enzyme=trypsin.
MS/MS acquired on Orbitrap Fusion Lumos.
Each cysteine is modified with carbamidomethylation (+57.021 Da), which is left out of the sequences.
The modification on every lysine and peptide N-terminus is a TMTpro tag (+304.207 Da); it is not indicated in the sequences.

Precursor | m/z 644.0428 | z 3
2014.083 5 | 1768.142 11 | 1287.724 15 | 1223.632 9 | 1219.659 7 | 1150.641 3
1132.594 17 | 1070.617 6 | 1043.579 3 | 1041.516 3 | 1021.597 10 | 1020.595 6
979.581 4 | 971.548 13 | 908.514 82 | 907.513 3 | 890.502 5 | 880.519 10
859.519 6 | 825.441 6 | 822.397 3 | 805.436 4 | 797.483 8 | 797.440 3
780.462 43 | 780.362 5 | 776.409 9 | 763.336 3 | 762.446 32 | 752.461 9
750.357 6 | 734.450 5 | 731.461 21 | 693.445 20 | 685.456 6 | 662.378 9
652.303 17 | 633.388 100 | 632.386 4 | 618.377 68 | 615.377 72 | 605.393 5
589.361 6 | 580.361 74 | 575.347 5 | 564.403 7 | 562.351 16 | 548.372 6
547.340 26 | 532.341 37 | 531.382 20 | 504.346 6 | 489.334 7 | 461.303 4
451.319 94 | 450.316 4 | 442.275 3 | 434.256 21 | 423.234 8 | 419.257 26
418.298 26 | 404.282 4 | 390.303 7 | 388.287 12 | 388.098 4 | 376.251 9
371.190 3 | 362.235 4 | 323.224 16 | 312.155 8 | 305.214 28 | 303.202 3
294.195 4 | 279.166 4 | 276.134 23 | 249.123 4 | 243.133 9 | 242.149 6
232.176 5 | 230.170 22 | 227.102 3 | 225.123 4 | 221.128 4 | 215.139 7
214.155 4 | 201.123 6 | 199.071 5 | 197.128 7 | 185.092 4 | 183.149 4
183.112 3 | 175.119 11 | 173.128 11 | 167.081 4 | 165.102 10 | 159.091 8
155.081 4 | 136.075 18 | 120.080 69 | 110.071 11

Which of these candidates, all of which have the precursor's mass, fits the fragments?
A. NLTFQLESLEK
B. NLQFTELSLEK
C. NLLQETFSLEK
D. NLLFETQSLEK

Select A (NLTFQLESLEK). b and y ion matches: 10 for A, 7 for B, 6 for C and 6 for D.

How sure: 0.99
Fragment annotation:
120.080 → immonium F
173.128 → SL-CO internal
183.112 → SL-H2O internal
197.128 → LT-H2O internal
201.123 → SL internal
214.155 → QL-CO internal
215.139 → LT internal
221.128 → TF-CO internal
225.123 → LE-H2O internal
242.149 → QL internal
243.133 → LE internal
249.123 → TF internal
276.134 → FQ internal
305.214 → tag ion
371.190 → QLE internal
419.257 → b1
451.319 → y1
504.346 → a2
532.341 → b2
562.351 → y2-H2O
580.361 → y2
605.393 → a3
615.377 → b3-H2O
633.388 → b3
693.445 → y3
752.461 → a4
762.446 → b4-H2O
780.462 → b4
880.519 → a5
890.502 → b5-H2O
908.514 → b5
1021.597 → b6
1150.641 → b7
1219.659 → b8-H2O